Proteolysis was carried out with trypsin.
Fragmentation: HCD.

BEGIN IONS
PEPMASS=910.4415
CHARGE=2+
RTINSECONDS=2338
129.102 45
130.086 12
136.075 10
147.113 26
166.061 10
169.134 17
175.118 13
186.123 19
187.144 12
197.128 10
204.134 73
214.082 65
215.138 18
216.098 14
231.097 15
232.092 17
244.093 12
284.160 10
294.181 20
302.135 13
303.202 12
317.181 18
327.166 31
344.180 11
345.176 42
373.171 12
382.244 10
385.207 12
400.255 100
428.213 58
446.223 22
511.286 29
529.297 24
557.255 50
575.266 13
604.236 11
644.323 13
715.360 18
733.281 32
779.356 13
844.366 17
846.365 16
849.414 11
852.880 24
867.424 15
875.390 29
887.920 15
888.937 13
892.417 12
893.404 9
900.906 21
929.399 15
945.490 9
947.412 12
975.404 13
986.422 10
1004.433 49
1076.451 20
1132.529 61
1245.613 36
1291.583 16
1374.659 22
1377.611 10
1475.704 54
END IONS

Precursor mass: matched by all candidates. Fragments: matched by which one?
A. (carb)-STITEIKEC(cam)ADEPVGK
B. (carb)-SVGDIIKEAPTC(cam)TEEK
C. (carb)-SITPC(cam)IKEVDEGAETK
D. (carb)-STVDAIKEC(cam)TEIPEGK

(carb)-STITEIKEC(cam)ADEPVGK, option A. Matched b and y ions: 19 for A, 1 for B, 3 for C and 3 for D.

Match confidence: 99%
Ions assigned: 129.102 -> y1-H2O; 130.086 -> y1-NH3; 147.113 -> y1; 169.134 -> internal PV-CO; 186.123 -> y2-H2O; 187.144 -> internal TI-CO; 197.128 -> internal PV; 204.134 -> y2; 214.082 -> b2-H2O; 215.138 -> internal TI; 231.097 -> internal TE; 232.092 -> b2; 303.202 -> y3; 317.181 -> a3; 327.166 -> b3-H2O; 344.180 -> internal ITE; 345.176 -> b3; 382.244 -> y4-H2O; 400.255 -> y4; 428.213 -> b4-H2O; 446.223 -> b4; 511.286 -> y5-H2O; 529.297 -> y5; 557.255 -> b5-H2O; 575.266 -> b5; 644.323 -> y6; 715.360 -> y7; 875.390 -> y8; 945.490 -> b8; 986.422 -> y9-H2O; 1004.433 -> y9; 1132.529 -> y10; 1245.613 -> y11; 1291.583 -> b11; 1374.659 -> y12; 1475.704 -> y13